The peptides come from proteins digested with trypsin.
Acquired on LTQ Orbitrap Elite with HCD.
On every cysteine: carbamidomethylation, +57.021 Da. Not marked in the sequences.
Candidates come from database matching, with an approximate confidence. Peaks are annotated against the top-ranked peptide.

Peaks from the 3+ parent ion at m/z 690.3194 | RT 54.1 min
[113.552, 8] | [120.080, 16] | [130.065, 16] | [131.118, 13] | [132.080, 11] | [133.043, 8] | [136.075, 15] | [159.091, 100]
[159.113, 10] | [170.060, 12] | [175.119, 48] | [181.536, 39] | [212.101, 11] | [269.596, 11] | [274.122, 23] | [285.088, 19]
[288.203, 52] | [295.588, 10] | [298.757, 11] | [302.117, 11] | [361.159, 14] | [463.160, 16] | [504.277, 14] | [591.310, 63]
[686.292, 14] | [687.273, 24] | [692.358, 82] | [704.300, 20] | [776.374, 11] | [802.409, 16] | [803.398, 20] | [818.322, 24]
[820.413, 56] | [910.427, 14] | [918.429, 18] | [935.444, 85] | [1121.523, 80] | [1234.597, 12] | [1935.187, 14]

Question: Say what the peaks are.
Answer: {"175.119": "y1 +R", "288.203": "y2 +I", "504.277": "y4 +SE", "591.310": "y5 +S", "692.358": "y6 +T", "820.413": "y7 +Q", "935.444": "y8 +D", "1121.523": "y9 +W", "1234.597": "y10 +L", "274.122": "b2 +LC", "704.300": "b6", "802.409": "y7-H2O", "686.292": "b6-H2O", "687.273": "b6-NH3", "818.322": "b7-NH3", "463.160": "internal-CSNT", "133.043": "imm(C(cam))", "159.091": "imm(W)"}

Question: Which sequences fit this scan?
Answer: LCSNTQMLWDQTSSEIR
Match probability: 99%

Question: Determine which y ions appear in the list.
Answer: y1, y2, y4, y5, y6, y7, y8, y9 and y10.

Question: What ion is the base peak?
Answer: The ion observed at m/z 159.091 is imm(W). It represents the immonium ion of tryptophan.

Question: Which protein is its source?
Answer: Retinol dehydrogenase 16 (Rdh16, O54909), residues 219 to 235; number of other genes with the same peptide: 2.

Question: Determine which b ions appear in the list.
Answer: b2 and b6.